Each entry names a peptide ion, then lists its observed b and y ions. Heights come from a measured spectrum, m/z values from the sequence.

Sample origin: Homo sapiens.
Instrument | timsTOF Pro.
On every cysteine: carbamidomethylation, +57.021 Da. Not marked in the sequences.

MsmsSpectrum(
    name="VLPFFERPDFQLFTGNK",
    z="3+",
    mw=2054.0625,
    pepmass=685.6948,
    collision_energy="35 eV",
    peak_mz=[419.225, 551.290, 566.293, 583.796, 679.377, 726.367, 799.902, 807.436, 873.436, 921.962, 954.504, 978.504, 1166.584],
    y=[53, 64, 68, 85, 32, 33, 51, 55, 62, 100, 11, 48, 18],
    label=["y4", "b9^2", "y5", "y10^2", "y6", "y12^2", "y13^2", "y7", "y14^2", "y15^2", "y8", "y16^2", "y10"]
)

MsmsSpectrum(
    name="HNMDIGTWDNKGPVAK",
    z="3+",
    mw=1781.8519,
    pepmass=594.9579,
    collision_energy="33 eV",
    peak_mz=[357.219, 471.293, 498.177, 507.772, 586.807, 599.388, 611.261, 643.349, 668.282, 685.301, 713.430, 766.382, 769.330, 823.404, 828.457, 1014.537, 1070.436, 1115.584, 1172.606],
    y=[75, 18, 47, 58, 31, 5, 28, 34, 100, 74, 22, 49, 37, 39, 23, 34, 17, 22, 22],
    label=["y7^2", "y5", "b4", "y9^2", "y11^2", "y6", "b5", "y12^2", "b6", "b12^2", "y7", "y14^2", "b7", "y15^2", "y8", "y9", "b9", "y10", "y11"]
)

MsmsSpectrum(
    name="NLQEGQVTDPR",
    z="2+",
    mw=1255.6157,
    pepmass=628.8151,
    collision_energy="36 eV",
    peak_mz=[272.172, 356.193, 387.199, 485.235, 488.246, 542.257, 587.315, 715.373, 772.395, 901.437, 1029.496],
    y=[100, 11, 44, 28, 20, 52, 48, 38, 35, 44, 31],
    label=["y2", "b3", "y3", "b4", "y4", "b5", "y5", "y6", "y7", "y8", "y9"]
)